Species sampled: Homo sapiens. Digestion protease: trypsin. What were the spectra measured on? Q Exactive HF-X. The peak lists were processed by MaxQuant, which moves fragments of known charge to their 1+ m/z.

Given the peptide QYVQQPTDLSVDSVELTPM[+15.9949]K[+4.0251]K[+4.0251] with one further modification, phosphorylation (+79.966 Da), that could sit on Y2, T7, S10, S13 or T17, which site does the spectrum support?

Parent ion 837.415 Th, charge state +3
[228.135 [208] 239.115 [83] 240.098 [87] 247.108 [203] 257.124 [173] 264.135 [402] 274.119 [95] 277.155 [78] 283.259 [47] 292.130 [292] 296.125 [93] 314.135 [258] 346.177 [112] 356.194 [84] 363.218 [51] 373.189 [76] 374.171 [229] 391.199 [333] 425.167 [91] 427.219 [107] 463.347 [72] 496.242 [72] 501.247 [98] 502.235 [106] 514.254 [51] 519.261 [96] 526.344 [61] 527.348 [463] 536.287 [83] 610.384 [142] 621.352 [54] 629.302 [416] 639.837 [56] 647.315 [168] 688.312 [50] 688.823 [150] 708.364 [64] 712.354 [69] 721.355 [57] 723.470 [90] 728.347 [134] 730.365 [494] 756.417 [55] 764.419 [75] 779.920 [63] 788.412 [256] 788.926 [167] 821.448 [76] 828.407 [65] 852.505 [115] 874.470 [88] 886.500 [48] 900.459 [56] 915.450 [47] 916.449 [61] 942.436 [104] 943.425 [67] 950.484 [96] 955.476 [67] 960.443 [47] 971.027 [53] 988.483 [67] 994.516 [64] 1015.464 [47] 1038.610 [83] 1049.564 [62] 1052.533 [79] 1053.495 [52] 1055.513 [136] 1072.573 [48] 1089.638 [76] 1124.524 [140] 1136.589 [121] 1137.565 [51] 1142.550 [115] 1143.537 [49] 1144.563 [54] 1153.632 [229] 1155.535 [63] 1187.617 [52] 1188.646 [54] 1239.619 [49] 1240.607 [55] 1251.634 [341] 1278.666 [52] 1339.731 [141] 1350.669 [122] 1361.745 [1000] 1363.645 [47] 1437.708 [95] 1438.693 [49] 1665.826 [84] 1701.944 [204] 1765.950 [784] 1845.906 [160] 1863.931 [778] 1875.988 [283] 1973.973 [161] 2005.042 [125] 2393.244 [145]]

The answer is T17, corresponding to QYVQQPTDLSVDSVELT[+79.9663]PM[+15.9949]K[+4.0251]K[+4.0251]. The signal assigned to y5 at 708.364, y6 at 821.448 and y7 at 950.484 is compatible with T17 and not with S13. Supporting ion data: y9 at 1136.589, y10 at 1251.634 and y11 at 1350.669. Fit: T17, not S10. The evidence from y9 at 1136.589, y10 at 1251.634 and y11 at 1350.669 fits T17 and not T7.

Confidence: very strong, 99%
Peaks accounted for: internal-VQ = 228.14 | internal-QQ = 257.12 | a2 = 264.14 | b2-H2O = 274.12 | y2 = 283.26 | b2 = 292.13 | internal-PTD-H2O = 296.13 | internal-PTD = 314.14 | y5-NH3++ = 346.18 | internal-VQQ = 356.19 | b3-H2O = 373.19 | b3-NH3 = 374.17 | b3 = 391.20 | internal-PTDL = 427.22 | y4-CH4SO = 463.35 | b4-H2O = 501.25 | b4-NH3 = 502.24 | internal-PTDLS = 514.25 | b4 = 519.26 | y4 = 527.35 | y5-H3PO4 = 610.38 | b5-H2O = 629.30 | b5 = 647.32 | y5 = 708.36 | y6-H3PO4 = 723.47 | y6 = 821.45 | y7-H3PO4 = 852.51 | b8-H2O = 942.44 | b8-NH3 = 943.43 | y7 = 950.48 | b8 = 960.44 | y9-H3PO4 = 1038.61 | y8 = 1049.56 | b9-H2O = 1055.51 | y9 = 1136.59 | b10-H2O = 1142.55 | b10-NH3 = 1143.54 | y10-H3PO4 = 1153.63 | y10-CH4SO = 1187.62 | y10 = 1251.63 | y12-H3PO4 = 1339.73 | y11 = 1350.67 | y12 = 1437.71 | y14 = 1665.83 | y16-H3PO4 = 1765.95 | y16-H2O = 1845.91 | y16 = 1863.93 | y17-H2O = 1973.97